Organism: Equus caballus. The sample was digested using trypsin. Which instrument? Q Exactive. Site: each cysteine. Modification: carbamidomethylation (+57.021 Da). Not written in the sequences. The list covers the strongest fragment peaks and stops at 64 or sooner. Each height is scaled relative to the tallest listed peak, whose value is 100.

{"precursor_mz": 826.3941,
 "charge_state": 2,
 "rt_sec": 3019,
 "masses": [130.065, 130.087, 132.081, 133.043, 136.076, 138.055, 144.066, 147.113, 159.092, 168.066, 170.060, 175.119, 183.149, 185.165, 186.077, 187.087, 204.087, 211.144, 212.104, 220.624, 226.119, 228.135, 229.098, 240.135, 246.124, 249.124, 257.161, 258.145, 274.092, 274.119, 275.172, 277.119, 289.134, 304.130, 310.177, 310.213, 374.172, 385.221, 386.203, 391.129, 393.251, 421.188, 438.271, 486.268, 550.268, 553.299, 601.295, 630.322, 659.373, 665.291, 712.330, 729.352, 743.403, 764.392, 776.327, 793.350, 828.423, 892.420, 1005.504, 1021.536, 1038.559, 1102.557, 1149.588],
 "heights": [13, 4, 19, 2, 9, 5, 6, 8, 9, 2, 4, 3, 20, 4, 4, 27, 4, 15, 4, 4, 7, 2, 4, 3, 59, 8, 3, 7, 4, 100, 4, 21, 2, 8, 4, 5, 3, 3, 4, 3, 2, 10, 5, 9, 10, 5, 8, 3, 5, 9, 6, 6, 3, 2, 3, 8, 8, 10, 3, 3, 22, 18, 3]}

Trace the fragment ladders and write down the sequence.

Neutral mass 1650.774 Da (precursor m/z 826.3941, 2+).

Here is the y series, read from the C-terminus and starting from water plus a proton (19.018):
y1 147.113: +128.095 = K
y2 275.172: +128.059 = Q
y4 550.268: +275.096 = a mass that would fit M(+15.99) + Q
y5 665.291: +115.023 = D
y6 793.350: +128.059 = Q
y7 892.420: +99.070 = V
y8 1005.504: +113.084 = L/I
y9 1102.557: +97.053 = P
Interval from the last y ion to the full peptide (MH+): 549.22 = a gap (residues unknown)

b ions read from the N-terminal end; the starting point is a proton (1.007):
b2 274.119: +273.112 = a mass that would fit C(+57.02) + L/I, or S + W
b3 421.188: +147.069 = F

From b 421.188, y 1102.557 and the neutral mass: 129.04 = E

So far the sequence reads {273.112}FEPLVQD{275.096}QK, with masses in place of the unread parts. L stands for leucine or isoleucine, which have the same mass.

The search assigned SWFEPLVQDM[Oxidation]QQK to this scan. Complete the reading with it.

SW accounts for the 273.112 gap (calc. 273.111).
M[Oxidation]Q accounts for the 275.096 gap (calc. 275.094).
The whole peptide comes to 1650.771 Da, against 1650.774 measured.

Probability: 0.99
Labelled peaks:
147.11	y(1)
275.17	y(2)
550.27	y(4)
665.29	y(5)
793.35	y(6)
892.42	y(7)
1005.50	y(8)
1102.56	y(9)
274.12	b(2)
421.19	b(3)
130.09	y(1)-NH3
257.16	y(2)-H2O
258.15	y(2)-NH3
385.22	y(3)-H2O
386.20	y(3)-NH3
486.27	y(4)-CH4SO
601.30	y(5)-CH4SO
729.35	y(6)-CH4SO
776.33	y(6)-NH3
828.42	y(7)-CH4SO
1038.56	y(9)-CH4SO
246.12	a(2)
183.15	int(PL-CO)
211.14	int(PL)
228.14	int(VQ)
249.12	int(FE-CO)
277.12	int(FE)
310.21	int(PLV)
374.17	int(FEP)
391.13	int(QDM[Oxidation])
438.27	int(PLVQ)
553.30	int(PLVQD)
159.09	immonium W